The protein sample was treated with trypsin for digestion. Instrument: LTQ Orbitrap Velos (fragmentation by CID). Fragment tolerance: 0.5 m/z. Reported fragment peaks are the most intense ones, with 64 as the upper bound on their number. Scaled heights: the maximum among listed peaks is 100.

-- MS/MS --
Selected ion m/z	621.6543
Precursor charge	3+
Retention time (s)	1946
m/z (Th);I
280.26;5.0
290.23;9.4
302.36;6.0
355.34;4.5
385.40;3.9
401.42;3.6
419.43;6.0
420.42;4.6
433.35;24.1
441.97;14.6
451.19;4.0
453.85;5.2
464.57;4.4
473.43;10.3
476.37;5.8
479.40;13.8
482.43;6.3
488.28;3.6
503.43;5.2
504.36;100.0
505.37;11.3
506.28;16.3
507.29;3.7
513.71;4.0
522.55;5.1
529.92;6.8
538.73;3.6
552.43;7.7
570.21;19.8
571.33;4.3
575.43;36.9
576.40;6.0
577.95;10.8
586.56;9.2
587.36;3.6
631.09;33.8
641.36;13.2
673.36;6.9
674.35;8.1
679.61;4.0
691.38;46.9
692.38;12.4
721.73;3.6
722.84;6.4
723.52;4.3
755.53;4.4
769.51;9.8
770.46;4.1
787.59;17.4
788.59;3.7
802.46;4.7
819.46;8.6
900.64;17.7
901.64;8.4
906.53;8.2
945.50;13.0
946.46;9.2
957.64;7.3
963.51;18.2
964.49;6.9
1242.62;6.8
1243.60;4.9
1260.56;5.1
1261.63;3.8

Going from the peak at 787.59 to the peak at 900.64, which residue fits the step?
Gap 113.05: leucine or isoleucine (L/I), residue mass 113.08.

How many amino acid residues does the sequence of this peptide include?
15 amino acid residues.

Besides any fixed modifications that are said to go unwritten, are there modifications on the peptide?
Yes, namely an iTRAQ 8-plex tag on the N-terminus.

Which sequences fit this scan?
[iTRAQ8plex]-QAVPSIGSQANSEDR
Conf.: firm, 99%

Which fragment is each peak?
y2 290.23
b1 433.35
y8 2+ 453.85
y9-H2O 2+ 473.43
a2 476.37
b7 2+ 479.40
y9 2+ 482.43
y4-H2O 488.28
b2 504.36
b2 M+1 505.37
y4 506.28
y4 M+1 507.29
a3 575.43
b9-H2O 2+ 577.95
y12 2+ 631.09
y6-H2O 673.36
y6-NH3 674.35
b11 2+ 679.61
y6 691.38
y6 M+1 692.38
b5-H2O 769.51
b5 787.59
b5 M+1 788.59
y7-NH3 802.46
y7 819.46
b6 900.64
b6 M+1 901.64
y8 906.53
y9-H2O 945.50
y9-H2O M+1 946.46
b7 957.64
y9 963.51
y9 M+1 964.49
y12-H2O 1242.62
y12 1260.56
y12 M+1 1261.63

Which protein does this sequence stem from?
Cyclin-dependent kinase inhibitor 1B (Cdkn1b, A0ABK0LCD0, Rattus norvegicus), residues 129 to 143.